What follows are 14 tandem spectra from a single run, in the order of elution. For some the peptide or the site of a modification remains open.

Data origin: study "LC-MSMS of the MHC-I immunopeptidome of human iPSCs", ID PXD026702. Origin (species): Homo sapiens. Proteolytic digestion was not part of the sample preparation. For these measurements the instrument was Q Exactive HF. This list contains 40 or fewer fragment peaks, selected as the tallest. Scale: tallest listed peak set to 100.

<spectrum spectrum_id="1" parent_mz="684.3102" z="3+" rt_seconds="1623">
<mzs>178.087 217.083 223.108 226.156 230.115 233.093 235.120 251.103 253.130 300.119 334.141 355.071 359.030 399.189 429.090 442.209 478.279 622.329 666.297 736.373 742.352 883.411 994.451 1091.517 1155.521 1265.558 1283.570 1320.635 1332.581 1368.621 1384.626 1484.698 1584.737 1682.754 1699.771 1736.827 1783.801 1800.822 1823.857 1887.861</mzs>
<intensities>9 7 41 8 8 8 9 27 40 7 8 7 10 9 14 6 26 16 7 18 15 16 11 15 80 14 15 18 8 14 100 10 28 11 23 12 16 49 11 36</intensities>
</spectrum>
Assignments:
* 1384.626 = y(13)
* 1155.521 = y(11)
* 1800.822 = y(17)
* 223.108 = a(2)
* 253.130 = y(2)
* 1887.861 = y(18)
* 1584.737 = y(15)
* 251.103 = b(2)
* 478.279 = y(4)
* 1699.771 = y(16)
* 1320.635 = y(13)-CH4SO
* 736.373 = y(7)
* 1783.801 = y(17)-NH3
* 883.411 = y(8)
* 622.329 = y(6)
* 1283.570 = y(12)
* 1091.517 = y(11)-CH4SO
* 742.352 = y(14)++
* 1265.558 = y(12)-H2O
* 1736.827 = y(17)-CH4SO
* 1823.857 = y(18)-CH4SO
* 994.451 = y(9)-NH3
* 1682.754 = y(16)-NH3
* 235.120 = y(2)-H2O
* 334.141 = b(3)-H2O
* 226.156 = internal-PK
* 233.093 = b(2)-H2O
* 230.115 = internal-TQ
* 217.083 = internal-TD
* 442.209 = y(8)++
First choice: YSTDTVTQGSQM[Oxidation]NGSPKPH (very strong)
Mods: oxidation on M12 | From protein: Sphingosine-1-phosphate lyase 1 (SGPL1, O95470) | Protein positions: 550-568 | Order not fixed by the main ion series: G9-Q11, G14-S15, P16-K17, P18-H19

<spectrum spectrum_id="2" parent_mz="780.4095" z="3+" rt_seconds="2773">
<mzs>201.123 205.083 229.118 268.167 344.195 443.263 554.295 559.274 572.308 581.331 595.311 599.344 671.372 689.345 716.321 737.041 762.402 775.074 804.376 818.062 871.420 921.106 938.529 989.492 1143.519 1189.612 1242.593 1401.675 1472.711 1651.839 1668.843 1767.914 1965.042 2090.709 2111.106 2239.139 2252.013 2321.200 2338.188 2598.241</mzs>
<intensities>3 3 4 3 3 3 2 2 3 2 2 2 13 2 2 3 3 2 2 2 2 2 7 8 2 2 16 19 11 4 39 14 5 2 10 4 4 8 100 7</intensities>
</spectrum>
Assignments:
* 1668.843 = y(16)
* 1401.675 = y(13)
* 1767.914 = y(17)
* 671.372 = b(6)
* 1472.711 = y(14)
* 2111.106 = y(20)
* 989.492 = y(9)
* 938.529 = b(9)
* 1965.042 = b(19)
* 1651.839 = y(16)-NH3
* 229.118 = b(2)
* 572.308 = b(5)
* 201.123 = a(2)
* 443.263 = internal-TNKV
* 268.167 = internal-PVA
* 344.195 = internal-TNK
* 595.311 = y(11)++
* 1189.612 = y(11)
* 554.295 = b(5)-H2O
* 689.345 = y(6)
* 804.376 = y(7)
First choice: VETNKVPVAPDSIGKDGEKQDL (strong)
Mods: none | From protein: Peroxisomal membrane protein PEX13 (PEX13, Q92968) | Protein positions: 382-403 | Order not fixed by the main ion series: V1-E2, T3-K5, P7-V8, P10-D11, S12-I13, G14-K15, G17-K19, Q20-L22

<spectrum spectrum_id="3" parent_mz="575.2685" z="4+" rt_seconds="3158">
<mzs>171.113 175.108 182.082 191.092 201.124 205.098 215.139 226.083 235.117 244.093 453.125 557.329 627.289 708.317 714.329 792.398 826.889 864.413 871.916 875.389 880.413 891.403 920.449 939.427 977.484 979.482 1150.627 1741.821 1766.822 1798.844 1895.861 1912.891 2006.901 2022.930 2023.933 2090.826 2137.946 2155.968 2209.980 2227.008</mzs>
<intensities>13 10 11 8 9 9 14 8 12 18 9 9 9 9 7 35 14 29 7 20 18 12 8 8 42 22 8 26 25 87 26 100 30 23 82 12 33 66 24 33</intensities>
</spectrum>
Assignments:
* 1912.891 = y(18)
* 1798.844 = y(17)
* 2023.933 = y(19)-NH3
* 2155.968 = y(20)
* 977.484 = y(9)
* 792.398 = y(7)
* 2227.008 = y(21)
* 2137.946 = y(20)-H2O
* 1895.861 = y(18)-NH3
* 1741.821 = y(16)
* 2209.980 = y(21)-NH3
* 2022.930 = y(19)-H2O
* 244.093 = y(2)-H2O
* 171.113 = internal-LG
* 205.098 = internal-GF
* 920.449 = y(8)
First choice: AADQNGGGGRHNWGQGFRLGDQ (strong)
Mods: none | From protein: Derlin-1 (DERL1, Q9BUN8) | Protein positions: 230-251 | Order not fixed by the main ion series: D3-Q4, G7-W13, G16-Q22

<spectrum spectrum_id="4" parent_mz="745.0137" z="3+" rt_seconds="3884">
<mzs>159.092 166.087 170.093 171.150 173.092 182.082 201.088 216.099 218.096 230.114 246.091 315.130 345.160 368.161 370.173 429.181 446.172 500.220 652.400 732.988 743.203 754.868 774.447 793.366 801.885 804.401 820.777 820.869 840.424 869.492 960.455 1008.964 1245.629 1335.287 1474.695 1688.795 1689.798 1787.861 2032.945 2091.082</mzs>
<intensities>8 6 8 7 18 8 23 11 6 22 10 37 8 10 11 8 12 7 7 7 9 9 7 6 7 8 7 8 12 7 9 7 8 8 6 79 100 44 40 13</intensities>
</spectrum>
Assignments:
* 1689.798 = y(14) 13C
* 1688.795 = y(14)
* 1787.861 = y(15)
* 2032.945 = y(17)
* 315.130 = b(3)
* 201.088 = b(2)
* 173.092 = a(2)
* 840.424 = y(6)
* 446.172 = b(4)
* 216.099 = internal-SQ
* 368.161 = y(2)
* 246.091 = internal-NM
* 345.160 = internal-NMV
* 182.082 = y(1)
* 159.092 = immonium W
* 218.096 = internal-NM-CO
First choice: AENMVSQNDGSFISKKEWY (strong)
Mods: none | From protein: Nectin-1 (NECTIN1, Q15223) | Protein positions: 498-516 | Order not fixed by the main ion series: A1-E2, S6-I13, S14-E17

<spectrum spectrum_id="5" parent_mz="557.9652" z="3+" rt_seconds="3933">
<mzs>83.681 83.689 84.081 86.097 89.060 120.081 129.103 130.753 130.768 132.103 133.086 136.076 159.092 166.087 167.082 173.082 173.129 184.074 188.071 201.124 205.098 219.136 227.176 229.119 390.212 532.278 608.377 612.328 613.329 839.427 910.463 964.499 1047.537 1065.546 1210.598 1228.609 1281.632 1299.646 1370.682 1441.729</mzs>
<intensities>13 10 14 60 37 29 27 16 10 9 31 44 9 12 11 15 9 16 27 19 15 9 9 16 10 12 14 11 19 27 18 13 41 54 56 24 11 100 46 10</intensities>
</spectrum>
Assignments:
* 1299.646 = b(12)
* 86.097 = immonium L/I
* 1210.598 = b(11)-H2O
* 1065.546 = b(10)
* 1370.682 = b(13)
* 136.076 = immonium Y
* 1047.537 = b(10)-H2O
* 1228.609 = b(11)
* 964.499 = b(9)
* 1281.632 = b(12)-H2O
* 1441.729 = b(14)
* 132.103 = y(1)
First choice: LHSRNEGVATYAAAVL (strong)
Mods: none | From protein: Catenin beta-1 (CTNNB1, P35222) | Protein positions: 644-659 | Order not fixed by the main ion series: L1-A9

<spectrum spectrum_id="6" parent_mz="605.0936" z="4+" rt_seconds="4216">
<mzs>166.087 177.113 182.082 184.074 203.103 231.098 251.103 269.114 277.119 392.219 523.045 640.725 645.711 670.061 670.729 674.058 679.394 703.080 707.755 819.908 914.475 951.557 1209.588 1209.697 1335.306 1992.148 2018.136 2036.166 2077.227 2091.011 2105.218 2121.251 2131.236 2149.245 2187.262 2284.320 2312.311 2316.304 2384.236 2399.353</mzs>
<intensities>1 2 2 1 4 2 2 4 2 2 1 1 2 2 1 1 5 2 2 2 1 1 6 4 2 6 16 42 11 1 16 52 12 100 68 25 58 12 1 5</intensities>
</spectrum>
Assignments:
* 2149.245 = b(20)
* 2187.262 = y(20)
* 2312.311 = b(21)
* 2121.251 = a(20)
* 2036.166 = b(19)
* 2284.320 = a(21)
* 2018.136 = b(19)-H2O
* 2131.236 = b(20)-H2O
* 2316.304 = y(21)
* 679.394 = b(19)+++
* 269.114 = y(2)
* 203.103 = a(2)
* 231.098 = b(2)
* 645.711 = b(18)+++
* 251.103 = y(2)-H2O
First choice: TEGLERVLLVRGGGREVITIYS (strong)
Mods: none | From protein: Solute carrier family 12 member 4 (SLC12A4, Q9UP95) | Protein positions: 1064-1085 | Order not fixed by the main ion series: G3-I18

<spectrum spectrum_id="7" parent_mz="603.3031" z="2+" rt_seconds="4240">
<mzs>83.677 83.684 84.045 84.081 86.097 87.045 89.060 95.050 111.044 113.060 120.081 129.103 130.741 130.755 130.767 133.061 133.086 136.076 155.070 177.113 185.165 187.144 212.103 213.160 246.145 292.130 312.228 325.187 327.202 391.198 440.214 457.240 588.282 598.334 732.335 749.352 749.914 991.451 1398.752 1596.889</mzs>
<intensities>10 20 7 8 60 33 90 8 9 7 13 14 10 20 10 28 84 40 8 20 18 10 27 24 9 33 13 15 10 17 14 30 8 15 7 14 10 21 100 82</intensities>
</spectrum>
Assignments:
* 86.097 = immonium L/I
* 136.076 = immonium Y
* 292.130 = b(2)
* 457.240 = y(4)
* 133.061 = y(1)
* 391.198 = b(3)
* 325.187 = internal-PNL
* 440.214 = y(4)-NH3
* 327.202 = internal-VLN
* 246.145 = y(2)
* 588.282 = y(5)
* 732.335 = b(6)-NH3
* 84.045 = immonium Q-NH3
First choice: YQVLNMPNLN (very strong)
Mods: none | From protein: Immunoglobulin G-binding protein A (spa, P38507) | Protein positions: 48-57 | Order not fixed by the main ion series: Y1-Q2, L4-N5, P7-N8

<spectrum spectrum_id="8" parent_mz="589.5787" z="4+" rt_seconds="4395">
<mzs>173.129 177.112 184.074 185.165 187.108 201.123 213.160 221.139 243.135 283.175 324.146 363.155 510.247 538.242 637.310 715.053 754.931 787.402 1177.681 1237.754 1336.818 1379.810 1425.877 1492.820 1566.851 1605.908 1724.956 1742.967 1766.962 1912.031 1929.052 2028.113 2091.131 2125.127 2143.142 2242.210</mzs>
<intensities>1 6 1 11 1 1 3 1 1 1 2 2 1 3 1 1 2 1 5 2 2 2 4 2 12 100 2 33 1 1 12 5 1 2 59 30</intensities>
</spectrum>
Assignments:
* 1605.908 = y(14)
* 2143.142 = y(18)
* 1742.967 = y(15)
* 2242.210 = y(19)
* 1929.052 = y(16)
* 185.165 = a(2)
* 2028.113 = y(17)
* 538.242 = internal-DVWH
* 213.160 = b(2)
* 324.146 = internal-WH
* 2125.127 = y(18)-H2O
* 1724.956 = y(15)-H2O
* 1379.810 = y(12)
* 754.931 = y(13)++
* 715.053 = y(18)+++
* 201.123 = internal-SL
* 1912.031 = y(16)-NH3
* 173.129 = internal-SL-CO
* 243.135 = internal-EL
First choice: IVDVWHPELTPQQRRSLPAI (strong)
Mods: none | From protein: Aspartyl/asparaginyl beta-hydroxylase (ASPH, Q12797) | Protein positions: 739-758 | Order not fixed by the main ion series: L9-I20

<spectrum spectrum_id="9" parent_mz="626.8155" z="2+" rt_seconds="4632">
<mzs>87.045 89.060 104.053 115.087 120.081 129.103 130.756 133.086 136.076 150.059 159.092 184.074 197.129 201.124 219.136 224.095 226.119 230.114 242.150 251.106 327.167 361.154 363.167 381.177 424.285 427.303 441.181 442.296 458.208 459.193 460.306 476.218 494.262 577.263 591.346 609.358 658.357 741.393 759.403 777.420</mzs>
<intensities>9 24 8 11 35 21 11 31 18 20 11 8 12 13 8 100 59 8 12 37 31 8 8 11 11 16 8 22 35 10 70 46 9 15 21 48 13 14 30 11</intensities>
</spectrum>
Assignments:
* 476.218 = y(4)
* 251.106 = y(2)
* 458.208 = y(4)-H2O
* 120.081 = immonium F
* 327.167 = internal-TPQ
* 759.403 = b(7)-H2O
* 150.059 = y(1)
* 577.263 = y(5)
* 658.357 = b(6)-H2O
* 242.150 = b(2)
* 777.420 = b(7)
* 459.193 = y(4)-NH3
* 361.154 = y(3)-H2O
* 104.053 = immonium M
First choice: QLSSLFTPQTM (very strong)
Mods: none | From protein: Probable RNA-binding protein 23 (RBM23, Q86U06) | Protein positions: 429-439 | Order not fixed by the main ion series: Q1-L2, S3-F6, P8-Q9

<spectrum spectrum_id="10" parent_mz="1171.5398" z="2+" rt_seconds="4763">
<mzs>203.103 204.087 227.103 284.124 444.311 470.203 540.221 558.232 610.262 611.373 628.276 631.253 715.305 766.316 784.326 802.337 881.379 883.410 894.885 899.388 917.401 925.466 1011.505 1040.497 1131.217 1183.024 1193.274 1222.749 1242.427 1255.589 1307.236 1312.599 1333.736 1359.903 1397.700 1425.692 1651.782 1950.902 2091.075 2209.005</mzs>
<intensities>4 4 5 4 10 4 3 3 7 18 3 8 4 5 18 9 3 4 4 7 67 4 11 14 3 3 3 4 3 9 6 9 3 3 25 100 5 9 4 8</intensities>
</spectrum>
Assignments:
* 1425.692 = b(12)
* 917.401 = y(9)
* 1397.700 = a(12)
* 1040.497 = b(8)
* 802.337 = y(8)-H2O
* 1255.589 = b(10)
* 1312.599 = b(11)
* 2209.005 = b(20)-H2O
* 899.388 = y(9)-H2O
* 1651.782 = b(14)
* 227.103 = internal-PE
* 284.124 = internal-PEG
* 470.203 = internal-PEGW
* 925.466 = b(7)
* 203.103 = y(2)
* 628.276 = internal-PEGWGT
First choice: WEVPRAWDSQGIPEGWGTSSP (strong)
Mods: none | From protein: Uncharacterized protein C19orf85 (C19orf85, A0A1B0GUS0) | Protein positions: 202-222 | Order not fixed by the main ion series: W1-W7, S9-Q10, P13-E14, G15-S19, S20-P21

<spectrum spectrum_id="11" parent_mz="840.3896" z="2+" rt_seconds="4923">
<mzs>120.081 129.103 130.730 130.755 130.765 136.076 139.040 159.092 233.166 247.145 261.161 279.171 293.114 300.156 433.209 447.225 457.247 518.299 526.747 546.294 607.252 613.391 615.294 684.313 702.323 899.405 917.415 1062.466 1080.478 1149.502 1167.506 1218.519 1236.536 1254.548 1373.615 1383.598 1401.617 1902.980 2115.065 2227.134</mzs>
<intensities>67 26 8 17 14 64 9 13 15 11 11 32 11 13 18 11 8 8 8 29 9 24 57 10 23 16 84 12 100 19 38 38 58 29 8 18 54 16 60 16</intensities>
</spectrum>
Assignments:
* 1080.478 = b(9)
* 917.415 = b(8)
* 120.081 = immonium F
* 136.076 = immonium Y
* 1236.536 = b(11)-H2O
* 615.294 = b(5)
* 1401.617 = b(12)
* 1167.506 = b(10)
* 279.171 = y(2)
* 1254.548 = b(11)
* 702.323 = b(6)
* 1149.502 = b(10)-H2O
* 1383.598 = b(12)-H2O
* 899.405 = b(8)-H2O
* 1062.466 = b(9)-H2O
* 261.161 = y(2)-H2O
* 684.313 = b(6)-H2O
* 1373.615 = a(12)
First choice: M[Oxidation]RDPVSSQYSSFLF (very strong)
Mods: oxidation on M1 | From protein: Protein AF1q (MLLT11, Q13015) | Protein positions: 1-14 | Order not fixed by the main ion series: M1-V5, S7-Q8, L13-F14

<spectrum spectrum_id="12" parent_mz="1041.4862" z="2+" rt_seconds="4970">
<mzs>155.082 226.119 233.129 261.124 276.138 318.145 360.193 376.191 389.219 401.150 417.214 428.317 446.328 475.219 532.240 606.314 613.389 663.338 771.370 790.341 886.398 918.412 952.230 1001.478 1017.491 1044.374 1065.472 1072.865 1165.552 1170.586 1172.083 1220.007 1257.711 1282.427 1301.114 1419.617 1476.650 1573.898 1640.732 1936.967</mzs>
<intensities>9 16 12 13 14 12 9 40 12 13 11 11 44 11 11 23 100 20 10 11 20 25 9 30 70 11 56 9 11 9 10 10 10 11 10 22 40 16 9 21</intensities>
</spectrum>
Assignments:
* 1017.491 = y(10)
* 1065.472 = b(9)
* 1476.650 = b(14)
* 1001.478 = b(9)-CH4SO
* 918.412 = b(8)
* 606.314 = y(5)
* 1419.617 = b(13)
* 663.338 = y(6)
* 226.119 = internal-AGP
* 318.145 = internal-GPY
* 417.214 = internal-GPYV
* 475.219 = internal-PYVD
* 771.370 = b(7)
* 360.193 = internal-PYV
First choice: MKPAVDEM[Oxidation]FPEGAGPYVDL (weak) or M[Oxidation]KPAVDEMFPEGAGPYVDL (very weak)
Too few site-determining ions to place the modification firmly.
From protein: COP9 signalosome complex subunit 9 (COPS9, Q8WXC6) | Protein positions: 1-19

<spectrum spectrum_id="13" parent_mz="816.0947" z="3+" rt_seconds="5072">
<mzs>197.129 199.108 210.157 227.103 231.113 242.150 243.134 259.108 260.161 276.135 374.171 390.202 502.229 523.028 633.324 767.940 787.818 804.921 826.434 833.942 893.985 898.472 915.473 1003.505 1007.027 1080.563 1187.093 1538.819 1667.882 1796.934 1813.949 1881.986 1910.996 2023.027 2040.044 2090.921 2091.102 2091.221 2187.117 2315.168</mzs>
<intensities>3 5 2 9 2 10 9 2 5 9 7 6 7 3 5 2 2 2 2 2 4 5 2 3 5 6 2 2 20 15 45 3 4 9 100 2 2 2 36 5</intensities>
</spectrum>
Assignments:
* 2040.044 = b(18)
* 1813.949 = b(16)
* 2187.117 = b(19)
* 1796.934 = b(16)-NH3
* 242.150 = y(2)-H2O
* 227.103 = internal-PE
* 243.134 = y(2)-NH3
* 2023.027 = b(18)-NH3
* 276.135 = internal-FQ
* 502.229 = internal-PEFQ
* 374.171 = internal-EFP
* 390.202 = y(3)-NH3
* 2315.168 = b(20)
* 260.161 = y(2)
* 199.108 = internal-PE-CO
* 898.472 = b(16)-H2O++
* 633.324 = y(5)
* 1910.996 = b(17)
* 833.942 = b(15)++
First choice: SGVYKKLTGKDVNFEFPEFQL (strong)
Mods: none | From protein: Small ribosomal subunit protein eS7 (RPS7, P62081) | Protein positions: 174-194 | Order not fixed by the main ion series: S1-E15

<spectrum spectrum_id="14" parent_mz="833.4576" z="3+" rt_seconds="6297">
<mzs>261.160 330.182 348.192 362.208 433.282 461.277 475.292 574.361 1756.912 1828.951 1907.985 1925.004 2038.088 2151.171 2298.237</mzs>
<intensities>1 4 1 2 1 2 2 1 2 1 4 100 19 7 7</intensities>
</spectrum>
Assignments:
* 1925.004 = y(16)
* 2038.088 = y(17)
* 2298.237 = y(19)
* 2151.171 = y(18)
* 330.182 = b(3)-H2O
* 1907.985 = y(16)-NH3
* 461.277 = b(4)
* 362.208 = internal-TFL
* 1756.912 = y(14)
* 475.292 = internal-TFLL
* 433.282 = a(4)
* 348.192 = b(3)
* 261.160 = internal-FL
* 574.361 = b(5)
First choice: VTFLLPAGWILSHLETYRRPE (strong)
Mods: none | From protein: Cytochrome c oxidase subunit 8A, mitochondrial (COX8A, P10176) | Protein positions: 49-69 | Order not fixed by the main ion series: V1-T2, P6-A7, G8-E21